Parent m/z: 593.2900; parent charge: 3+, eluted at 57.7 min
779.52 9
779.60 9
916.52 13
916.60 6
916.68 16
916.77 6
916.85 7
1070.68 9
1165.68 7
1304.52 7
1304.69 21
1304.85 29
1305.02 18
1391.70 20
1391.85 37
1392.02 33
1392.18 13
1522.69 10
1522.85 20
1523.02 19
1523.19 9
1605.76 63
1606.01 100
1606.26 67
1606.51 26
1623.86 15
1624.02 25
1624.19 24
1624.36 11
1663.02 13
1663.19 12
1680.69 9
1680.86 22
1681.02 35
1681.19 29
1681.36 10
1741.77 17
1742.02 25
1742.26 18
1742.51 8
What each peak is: 779.52 -> y7, 916.68 -> y8, 1304.85 -> y11, 1391.85 -> y12, 1522.85 -> y13, 1624.02 -> y14, 1681.02 -> y15, 1663.02 -> y15-H2O
Proposed peptide: PGTMSPYQHGEVFVTK
Match probability: 0.55
Next best: none of these - 0.45

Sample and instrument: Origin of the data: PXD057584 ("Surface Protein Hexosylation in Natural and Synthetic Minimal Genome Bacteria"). Species in the dataset: Mycoplasmoides genitalium G37 and Mycoplasma mycoides subsp. capri str. GM12. Recorded for this sample: strain: JCVI-Syn3A; material: membrane-enriched cell fraction; genotype: synthetic minimal genome; medium: SP4 medium with 3 mg/mL maltose; time: stationary phase; extract: trypsin/Lys-C digest, C18 cleanup. Proteins were cut into peptides with trypsin. Data acquired on LTQ Orbitrap Velos Pro. Low-resolution MS/MS; allow 0.5 m/z on fragment masses.